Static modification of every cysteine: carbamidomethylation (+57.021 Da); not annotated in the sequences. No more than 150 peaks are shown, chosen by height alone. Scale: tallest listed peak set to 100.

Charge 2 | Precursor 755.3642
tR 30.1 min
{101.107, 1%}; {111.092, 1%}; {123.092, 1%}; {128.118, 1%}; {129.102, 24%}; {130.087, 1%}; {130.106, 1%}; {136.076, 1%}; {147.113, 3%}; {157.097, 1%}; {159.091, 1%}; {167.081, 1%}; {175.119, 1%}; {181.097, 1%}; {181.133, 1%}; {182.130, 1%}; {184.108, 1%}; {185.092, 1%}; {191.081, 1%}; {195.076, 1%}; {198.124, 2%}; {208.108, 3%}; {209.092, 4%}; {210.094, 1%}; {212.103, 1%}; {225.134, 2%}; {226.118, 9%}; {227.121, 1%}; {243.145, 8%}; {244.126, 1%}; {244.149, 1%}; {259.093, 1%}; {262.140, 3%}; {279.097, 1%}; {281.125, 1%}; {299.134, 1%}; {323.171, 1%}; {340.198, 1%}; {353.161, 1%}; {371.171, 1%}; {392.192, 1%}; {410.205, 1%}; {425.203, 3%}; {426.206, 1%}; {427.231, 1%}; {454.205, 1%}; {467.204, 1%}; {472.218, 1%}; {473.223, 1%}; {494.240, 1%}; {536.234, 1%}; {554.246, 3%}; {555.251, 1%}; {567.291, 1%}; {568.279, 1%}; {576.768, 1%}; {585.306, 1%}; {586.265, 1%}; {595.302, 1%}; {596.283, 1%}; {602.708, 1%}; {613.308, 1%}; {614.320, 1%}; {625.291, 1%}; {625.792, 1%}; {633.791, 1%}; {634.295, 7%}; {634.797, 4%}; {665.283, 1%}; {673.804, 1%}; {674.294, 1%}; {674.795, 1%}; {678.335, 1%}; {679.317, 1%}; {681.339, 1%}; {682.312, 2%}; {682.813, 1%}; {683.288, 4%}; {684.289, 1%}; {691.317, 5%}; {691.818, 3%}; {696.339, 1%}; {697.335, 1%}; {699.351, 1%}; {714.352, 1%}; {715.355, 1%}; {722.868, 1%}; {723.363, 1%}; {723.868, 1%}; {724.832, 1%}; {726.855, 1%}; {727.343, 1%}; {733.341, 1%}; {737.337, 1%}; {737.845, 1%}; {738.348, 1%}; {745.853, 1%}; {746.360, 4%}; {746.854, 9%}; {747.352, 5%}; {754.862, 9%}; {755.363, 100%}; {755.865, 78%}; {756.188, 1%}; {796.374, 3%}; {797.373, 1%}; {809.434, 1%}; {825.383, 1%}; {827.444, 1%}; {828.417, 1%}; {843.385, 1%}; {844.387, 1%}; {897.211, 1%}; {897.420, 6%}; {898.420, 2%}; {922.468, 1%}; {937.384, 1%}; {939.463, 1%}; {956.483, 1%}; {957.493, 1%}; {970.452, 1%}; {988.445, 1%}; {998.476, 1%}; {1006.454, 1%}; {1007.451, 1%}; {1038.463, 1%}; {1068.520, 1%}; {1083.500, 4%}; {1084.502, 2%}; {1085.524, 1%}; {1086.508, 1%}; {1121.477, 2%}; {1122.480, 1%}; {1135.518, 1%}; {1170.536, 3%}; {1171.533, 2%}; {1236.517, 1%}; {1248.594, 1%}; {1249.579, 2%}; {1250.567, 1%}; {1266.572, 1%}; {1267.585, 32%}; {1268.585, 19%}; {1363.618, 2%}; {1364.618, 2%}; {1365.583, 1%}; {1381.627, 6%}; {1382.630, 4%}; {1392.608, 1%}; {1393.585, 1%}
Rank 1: KNPSWTIEEYDK
Chance of being right: 99%
Alternative assignments: none close
PTMs: none | Monoisotopic mass: 1508.7147 Da | Precursor error: -0.6 ppm | Bonds covered: 11 of 11 | Measured neutral mass: 1508.714 Da
Matched peaks: 147.113 [y_1] | 262.140 [y_2] | 425.203 [y_3] | 554.246 [y_4] | 683.288 [y_5] | 796.374 [y_6] | 897.420 [y_7] | 1083.500 [y_8] | 1170.536 [y_9] | 1267.585 [y_10] | 634.295 [y_10^2+] | 1381.627 [y_11] | 691.317 [y_11^2+] | 243.145 [b_2] | 340.198 [b_3] | 427.231 [b_4] | 613.308 [b_5] | 714.352 [b_6] | 827.444 [b_7] | 956.483 [b_8] | 1085.524 [b_9] | 1248.594 [b_10] | 1363.618 [b_11] | 682.312 [b_11^2+] | 129.102 [y_1-18] | 130.087 [y_1-17] | 244.126 [y_2-18] | 536.234 [y_4-18] | 665.283 [y_5-18] | 576.768 [y_9-18^2+] | 1249.579 [y_10-18] | 625.291 [y_10-18^2+] | 225.134 [b_2-18] | 226.118 [b_2-17] | 323.171 [b_3-17] | 410.205 [b_4-17] | 595.302 [b_5-18] | 596.283 [b_5-17] | 809.434 [b_7-18] | 939.463 [b_8-17] | 673.804 [b_11-17^2+] | 101.107 [a_1] | 746.360 [precursor-18^2+] | 746.854 [precursor-17^2+] | 755.363 [precursor^2+] | 157.097 [PS-28 internal] | 167.081 [PS-18 internal] | 184.108 [NP-28 internal] | 185.092 [PS internal] | 212.103 [NP internal] | 259.093 [EE internal] | 279.097 [YD internal] | 281.125 [NPS-18 internal] | 299.134 [NPS internal] | 353.161 [PSW-18 internal] | 371.171 [PSW internal] | 472.218 [PSWT internal] | 473.223 [TIEE internal] | 585.306 [PSWTI internal] | 136.076 [imm. Y] | 159.091 [imm. W] | 130.106 [y_1-18 13C] | 227.121 [b_2-17 13C] | 244.149 [b_2 13C] | 426.206 [y_3 13C] | 555.251 [y_4 13C] | 625.792 [y_10-18^2+ 13C] | 634.797 [y_10^2+ 13C] | 682.813 [b_11^2+ 13C] | 684.289 [y_5 13C] | 691.818 [y_11^2+ 13C] | 715.355 [b_6 13C] | 747.352 [precursor-17^2+ 13C] | 755.865 [precursor^2+ 13C] | 797.373 [y_6 13C] | 898.420 [y_7 13C] | 957.493 [b_8 13C] | 1084.502 [y_8 13C] | 1171.533 [y_9 13C] | 1268.585 [y_10 13C] | 1364.618 [b_11 13C] | 1382.630 [y_11 13C]

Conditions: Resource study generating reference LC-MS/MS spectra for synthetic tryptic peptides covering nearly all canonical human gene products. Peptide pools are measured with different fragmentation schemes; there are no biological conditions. Sample details: run type: standard. How were the ions fragmented? By HCD. Origin: chemical peptide synthesis.